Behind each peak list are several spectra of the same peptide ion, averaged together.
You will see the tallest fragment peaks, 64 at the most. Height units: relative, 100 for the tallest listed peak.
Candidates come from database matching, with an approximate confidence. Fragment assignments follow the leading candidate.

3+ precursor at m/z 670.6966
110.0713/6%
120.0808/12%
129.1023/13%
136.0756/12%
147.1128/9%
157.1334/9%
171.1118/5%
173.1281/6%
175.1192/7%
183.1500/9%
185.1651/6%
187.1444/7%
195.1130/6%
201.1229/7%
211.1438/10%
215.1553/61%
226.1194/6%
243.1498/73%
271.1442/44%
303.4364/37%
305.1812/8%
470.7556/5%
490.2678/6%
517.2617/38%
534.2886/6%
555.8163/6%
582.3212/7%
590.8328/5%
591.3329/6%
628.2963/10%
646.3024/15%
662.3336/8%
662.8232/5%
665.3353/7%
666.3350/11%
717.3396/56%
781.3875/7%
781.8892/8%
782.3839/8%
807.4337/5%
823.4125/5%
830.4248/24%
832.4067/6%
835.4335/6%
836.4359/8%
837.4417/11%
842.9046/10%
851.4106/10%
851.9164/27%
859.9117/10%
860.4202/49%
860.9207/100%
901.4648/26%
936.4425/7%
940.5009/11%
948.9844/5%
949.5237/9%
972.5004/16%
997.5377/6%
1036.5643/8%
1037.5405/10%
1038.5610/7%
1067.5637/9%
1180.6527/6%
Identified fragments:
147.1128: y1 +K
305.1812: y3 +SA
517.2617: y5 +PD
646.3024: y6 +E
717.3396: y7 +A
830.4248: y8 +I
901.4648: y9 +A
972.5004: y10 +A
211.1438: b2 +IP
1180.6527: b11
590.8328: b11++
129.1023: y1-H2O
201.1229: y2-NH3
628.2963: y6-H2O
1067.5637: y11-H2O
534.2886: y11-H2O++
582.3212: b11-NH3++
183.1500: a2
591.3329: b11++ iso1
Top hit: IPELNKETLAAIAEPDSAK
Estimated probability: 99%
PTMs: none; Elemental formula: C88H148N22O31; Calculated mass: 2009.0681 Da; Matched intensity: 29%; Bond coverage: 9 of 18

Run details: Organism: Escherichia coli. Note that fragmentation was by HCD.